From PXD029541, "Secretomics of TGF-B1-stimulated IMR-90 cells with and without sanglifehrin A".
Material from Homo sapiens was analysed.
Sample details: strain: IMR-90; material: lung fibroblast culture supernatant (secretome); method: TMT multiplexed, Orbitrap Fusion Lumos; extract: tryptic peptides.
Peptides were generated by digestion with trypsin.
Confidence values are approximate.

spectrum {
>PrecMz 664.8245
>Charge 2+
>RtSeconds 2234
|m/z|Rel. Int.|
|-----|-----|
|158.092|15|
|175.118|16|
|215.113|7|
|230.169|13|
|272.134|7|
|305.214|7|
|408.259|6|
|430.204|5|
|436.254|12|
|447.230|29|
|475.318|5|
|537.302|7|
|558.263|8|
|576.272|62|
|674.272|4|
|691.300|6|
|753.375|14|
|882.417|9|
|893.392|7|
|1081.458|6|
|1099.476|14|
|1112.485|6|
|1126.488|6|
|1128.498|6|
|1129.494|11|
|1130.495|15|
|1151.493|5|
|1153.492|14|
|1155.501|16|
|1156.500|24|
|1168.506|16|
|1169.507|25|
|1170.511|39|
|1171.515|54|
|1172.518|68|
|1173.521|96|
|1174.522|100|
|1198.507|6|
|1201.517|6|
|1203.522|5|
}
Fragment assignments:
175.118 → y_1 +R
447.230 → y_5
576.272 → y_6 +E
691.300 → y_7 +D
893.392 → y_9 +TT
436.254 → b_1 +(tmtpro)-M
537.302 → b_2 +T
753.375 → b_4 +TD
882.417 → b_5 +E
158.092 → y_1-NH3
215.113 → y_2-NH3
272.134 → y_3-NH3
430.204 → y_5-NH3
558.263 → y_6-H2O
674.272 → y_7-NH3
408.259 → a_1
305.214 → cleaved tag
Interpretation: (tmtpro)-MTTDEGTGGR [near certain]
Chemical formula: C46[13C]7H90N14[15N]2O21S
Error: -1.4 ppm
Species: Homo sapiens
Neutral mass: 1327.634 Da
Order not shown by the fragments: G6-G9